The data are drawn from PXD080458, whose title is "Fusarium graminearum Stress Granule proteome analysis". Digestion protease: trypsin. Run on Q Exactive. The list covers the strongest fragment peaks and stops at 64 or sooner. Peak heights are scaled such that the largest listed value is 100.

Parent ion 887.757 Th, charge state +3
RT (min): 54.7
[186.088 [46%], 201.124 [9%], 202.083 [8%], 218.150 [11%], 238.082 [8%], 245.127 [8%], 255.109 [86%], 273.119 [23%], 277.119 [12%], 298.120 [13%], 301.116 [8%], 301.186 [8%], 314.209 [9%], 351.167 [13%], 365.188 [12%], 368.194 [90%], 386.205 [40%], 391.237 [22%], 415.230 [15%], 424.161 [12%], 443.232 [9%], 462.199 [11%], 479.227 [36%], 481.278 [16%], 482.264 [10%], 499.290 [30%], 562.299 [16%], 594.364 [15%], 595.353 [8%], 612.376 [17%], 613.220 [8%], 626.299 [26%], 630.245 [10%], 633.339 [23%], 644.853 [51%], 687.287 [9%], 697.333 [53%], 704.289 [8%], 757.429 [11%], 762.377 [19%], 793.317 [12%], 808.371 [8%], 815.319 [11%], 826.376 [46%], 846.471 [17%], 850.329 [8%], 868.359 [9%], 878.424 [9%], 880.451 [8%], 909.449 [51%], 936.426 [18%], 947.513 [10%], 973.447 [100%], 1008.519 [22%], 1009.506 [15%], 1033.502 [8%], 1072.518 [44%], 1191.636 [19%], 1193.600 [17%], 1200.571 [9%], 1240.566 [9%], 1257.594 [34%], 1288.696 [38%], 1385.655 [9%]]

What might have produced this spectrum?
NASIILYGDGASNQGQVFEAFNM[Oxidation]AK (confidence 99%)

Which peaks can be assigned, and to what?
186.088 b(2)
201.124 y(2)-NH3
202.083 internal-SN
218.150 y(2)
245.127 a(3)
255.109 b(3)-H2O
273.119 b(3)
277.119 internal-FE
301.116 internal-GDGA
301.186 y(3)-CH4SO
314.209 internal-SII
365.188 y(3)
368.194 b(4)-H2O
386.205 b(4)
415.230 y(4)-CH4SO
462.199 y(4)-NH3
479.227 y(4)
481.278 b(5)-H2O
482.264 b(5)-NH3
499.290 b(5)
562.299 y(5)-CH4SO
594.364 b(6)-H2O
595.353 b(6)-NH3
612.376 b(6)
626.299 y(5)
633.339 y(6)-CH4SO
697.333 y(6)
757.429 b(7)-H2O
762.377 y(7)-CH4SO
808.371 y(7)-H2O
826.376 y(7)
909.449 y(8)-CH4SO
973.447 y(8)
1008.519 y(9)-CH4SO
1072.518 y(9)
1193.600 y(11)-CH4SO
1200.571 y(10)
1240.566 y(11)-NH3
1257.594 y(11)
1385.655 y(12)

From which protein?
Pyruvate dehydrogenase E1 component subunit alpha (FUG_LOCUS407464, A0A2H3HTB8, Gibberella zeae), residues 205 to 229.

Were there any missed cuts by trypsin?
Zero missed sites.

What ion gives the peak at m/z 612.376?
m/z 612.376 is assigned as b(6), that is, the first 6 residues (NASIIL), charge 1+.